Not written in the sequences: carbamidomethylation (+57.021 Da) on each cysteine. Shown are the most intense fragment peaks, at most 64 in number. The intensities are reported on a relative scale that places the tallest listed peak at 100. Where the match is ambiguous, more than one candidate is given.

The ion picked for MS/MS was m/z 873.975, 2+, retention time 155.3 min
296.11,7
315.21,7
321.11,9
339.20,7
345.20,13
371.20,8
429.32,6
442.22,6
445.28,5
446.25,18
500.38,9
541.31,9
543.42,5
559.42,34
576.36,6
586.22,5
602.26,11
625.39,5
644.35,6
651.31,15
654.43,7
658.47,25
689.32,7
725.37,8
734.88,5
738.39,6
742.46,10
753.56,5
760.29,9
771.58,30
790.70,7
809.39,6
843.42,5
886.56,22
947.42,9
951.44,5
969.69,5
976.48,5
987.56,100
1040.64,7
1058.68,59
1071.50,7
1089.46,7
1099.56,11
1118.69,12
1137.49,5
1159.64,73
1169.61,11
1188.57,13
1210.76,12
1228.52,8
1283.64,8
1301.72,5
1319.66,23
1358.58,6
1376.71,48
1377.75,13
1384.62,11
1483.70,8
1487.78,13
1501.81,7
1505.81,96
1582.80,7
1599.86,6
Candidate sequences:
1) LQEGCTATDLVLTVVK | near certain
Modifications: only the fixed ones
Chemical formula: C75H131N19O26S
Intensity explained: 75%
Bonds covered: 13 of 15
Neutral mass: 1745.935 Da
Stretches of unproven order: L1-Q2, V15-K16
Peak labels: 345.20 is y3, 371.20 is b3, 429.32 is y4-NH3, 446.25 is y4, 541.31 is y5-H2O, 559.42 is y5, 658.47 is y6, 689.32 is b6, 742.46 is b7-H2O, 760.29 is b7, 771.58 is y7, 843.42 is b8-H2O, 886.56 is y8, 969.69 is y9-H2O, 976.48 is b9, 987.56 is y9, 1040.64 is y10-H2O, 1058.68 is y10, 1071.50 is b10-H2O, 1089.46 is b10, 1159.64 is y11, 1188.57 is b11, 1283.64 is b12-H2O, 1319.66 is y12, 1376.71 is y13, 1377.75 is y13 isotope, 1384.62 is b13-H2O, 1483.70 is b14-H2O, 1487.78 is y14-H2O, 1501.81 is b14, 1505.81 is y14, 1582.80 is b15-H2O

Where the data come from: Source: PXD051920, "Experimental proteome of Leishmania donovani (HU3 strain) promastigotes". The biological source of the sample is Leishmania donovani. Experimental condition: strain: HU3; material: promastigote cells; time: mid-logarithmic growth phase; medium: RPMI with 10% fetal bovine serum and hemin. Cleavage enzyme: trypsin. MS instrument: LTQ Orbitrap Velos. Fragment tolerance: 0.5 m/z.